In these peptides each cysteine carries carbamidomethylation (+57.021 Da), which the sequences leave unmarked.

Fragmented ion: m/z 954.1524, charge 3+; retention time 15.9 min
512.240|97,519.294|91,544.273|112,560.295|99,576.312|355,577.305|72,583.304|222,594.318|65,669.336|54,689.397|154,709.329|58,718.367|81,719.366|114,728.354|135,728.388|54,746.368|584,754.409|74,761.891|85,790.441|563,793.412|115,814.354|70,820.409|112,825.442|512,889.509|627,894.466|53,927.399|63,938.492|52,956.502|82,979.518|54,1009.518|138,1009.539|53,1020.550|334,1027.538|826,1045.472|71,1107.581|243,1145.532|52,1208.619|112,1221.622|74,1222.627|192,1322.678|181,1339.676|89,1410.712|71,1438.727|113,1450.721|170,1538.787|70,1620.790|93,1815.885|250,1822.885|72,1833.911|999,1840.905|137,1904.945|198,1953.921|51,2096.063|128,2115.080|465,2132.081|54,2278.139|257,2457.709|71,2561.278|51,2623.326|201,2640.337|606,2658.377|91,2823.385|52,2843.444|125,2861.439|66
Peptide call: TTPPSVYPLAPGSAAQTNSMVTLGCLVK
Reliability: 0.99
PTMs: only the fixed ones | Formula: C125H206N32O40S2 | Calculated monoisotopic mass: 2859.4511 Da | Precursor mass error: -5.5 ppm | Neutral mass: 2859.435 Da | Stretches of unproven order: P4-V6, P11-A14, C25-K28
Fragment annotation:
- 512.240: int PGSAAQ
- 519.294: y4+
- 544.273: int PPSVY
- 576.312: y5+
- 583.304: b6+
- 689.397: y6+
- 718.367: a7+
- 728.354: b7-H2O+
- 746.368: b7+
- 790.441: y7+
- 889.509: y8+
- 938.492: b9-H2O+
- 956.502: b9+
- 1009.518: y20++
- 1009.539: b10-H2O+
- 1020.550: y9+
- 1027.538: b10+
- 1107.581: y10+
- 1221.622: y11+
- 1322.678: y12+
- 1339.676: b14+
- 1410.712: b15+
- 1450.721: y13+
- 1538.787: b16+
- 1815.885: y18-H2O+
- 1822.885: b19-H2O+
- 1833.911: y18+
- 1840.905: b19+
- 1904.945: y19+
- 1953.921: b20-H2O+
- 2115.080: y21+
- 2278.139: y22+
- 2561.278: y25+
- 2640.337: y26-H2O+
- 2658.377: y26+

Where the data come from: The sample under study is from Mus musculus. Proteins were digested with trypsin. Data were collected on timsTOF Pro.